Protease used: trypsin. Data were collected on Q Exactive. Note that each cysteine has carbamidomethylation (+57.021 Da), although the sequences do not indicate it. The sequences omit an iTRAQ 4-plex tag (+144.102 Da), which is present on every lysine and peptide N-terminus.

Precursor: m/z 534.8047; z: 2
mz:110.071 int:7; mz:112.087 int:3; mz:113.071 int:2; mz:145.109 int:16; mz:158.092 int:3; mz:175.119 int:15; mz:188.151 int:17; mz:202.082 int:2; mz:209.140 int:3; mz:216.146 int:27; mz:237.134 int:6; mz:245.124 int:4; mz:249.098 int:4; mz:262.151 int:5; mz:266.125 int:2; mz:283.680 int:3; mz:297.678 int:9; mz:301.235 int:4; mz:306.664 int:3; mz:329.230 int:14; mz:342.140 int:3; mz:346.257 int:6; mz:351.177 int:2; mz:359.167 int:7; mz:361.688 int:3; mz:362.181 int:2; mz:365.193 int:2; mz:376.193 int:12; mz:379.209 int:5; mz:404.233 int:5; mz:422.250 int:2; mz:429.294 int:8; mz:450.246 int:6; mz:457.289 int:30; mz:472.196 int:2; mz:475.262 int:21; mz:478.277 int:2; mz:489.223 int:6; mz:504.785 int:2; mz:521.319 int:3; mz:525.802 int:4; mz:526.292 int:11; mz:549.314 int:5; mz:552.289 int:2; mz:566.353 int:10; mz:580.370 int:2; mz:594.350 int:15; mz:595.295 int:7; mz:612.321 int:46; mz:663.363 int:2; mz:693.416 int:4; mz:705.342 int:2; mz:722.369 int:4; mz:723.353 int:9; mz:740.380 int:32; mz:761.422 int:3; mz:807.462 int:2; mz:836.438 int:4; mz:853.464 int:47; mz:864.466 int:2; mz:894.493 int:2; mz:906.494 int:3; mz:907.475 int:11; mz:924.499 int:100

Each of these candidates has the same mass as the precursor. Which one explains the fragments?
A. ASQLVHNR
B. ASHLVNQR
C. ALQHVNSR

Answer: C (ALQHVNSR). How many b and y ions does each candidate match? 4 for A, 4 for B and 17 for C.

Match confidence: confident, 99%
Peak labels: imm H 110.071 | imm R-NH3 112.087 | whole tag 145.109 | y1-NH3 158.092 | y1 175.119 | a1 188.151 | int(NS) 202.082 | int(HV-CO) 209.140 | b1 216.146 | int(HV) 237.134 | y2-NH3 245.124 | y2 262.151 | int(QH) 266.125 | b4++ 297.678 | a2 301.235 | y5++ 306.664 | b2 329.230 | int(HVN) 351.177 | y3-NH3 359.167 | y6-H2O++ 361.688 | y6-NH3++ 362.181 | int(QHV) 365.193 | y3 376.193 | int(LQH) 379.209 | b6++ 404.233 | a3 429.294 | b3 457.289 | y4 475.262 | int(LQHV) 478.277 | precursor-H2O++ 525.802 | precursor-NH3++ 526.292 | a4 566.353 | b4 594.350 | y5-NH3 595.295 | y5 612.321 | b5 693.416 | y6-H2O 722.369 | y6-NH3 723.353 | y6 740.380 | b6 807.462 | y7-NH3 836.438 | y7 853.464 | b7 894.493